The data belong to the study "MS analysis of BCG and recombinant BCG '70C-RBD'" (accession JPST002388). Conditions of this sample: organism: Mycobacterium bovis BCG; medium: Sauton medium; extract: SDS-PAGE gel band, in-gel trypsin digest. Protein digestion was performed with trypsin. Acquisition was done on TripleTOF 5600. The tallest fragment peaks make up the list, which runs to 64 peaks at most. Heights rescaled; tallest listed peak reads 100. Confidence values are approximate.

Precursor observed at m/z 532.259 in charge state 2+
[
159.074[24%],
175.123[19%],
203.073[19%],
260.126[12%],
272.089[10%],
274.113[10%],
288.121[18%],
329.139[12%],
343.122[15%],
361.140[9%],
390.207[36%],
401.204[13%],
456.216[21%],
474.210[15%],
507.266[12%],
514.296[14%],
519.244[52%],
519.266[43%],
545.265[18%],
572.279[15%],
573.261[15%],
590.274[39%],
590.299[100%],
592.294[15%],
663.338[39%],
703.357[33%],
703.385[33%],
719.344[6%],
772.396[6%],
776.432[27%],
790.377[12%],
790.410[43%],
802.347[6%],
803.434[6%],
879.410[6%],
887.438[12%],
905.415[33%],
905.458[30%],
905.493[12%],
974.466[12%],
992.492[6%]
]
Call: ASDSLAEQSR
ID confidence: fairly confident
Mods: none
Backbone bonds with an ion: 9 of 9
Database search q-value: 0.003
Precursor neutral mass: 1062.503 Da
Specificity: one end was not made by the enzyme
Order not fixed by the main ion series: none
Fragment annotation: 590.299 y5, 519.244 y4, 790.410 y7, 390.207 y3, 703.385 y6, 905.415 y8, 159.074 b2, 456.216 b5-H2O, 175.123 y1, 545.265 b6, 573.261 y5-NH3, 343.122 b4-H2O, 474.210 b5, 572.279 y5-H2O, 401.204 internal-SLAE, 887.438 y8-H2O, 974.466 y9-H2O, 274.113 b3, 361.140 b4, 772.396 y7-H2O, 802.347 b8, 992.492 y9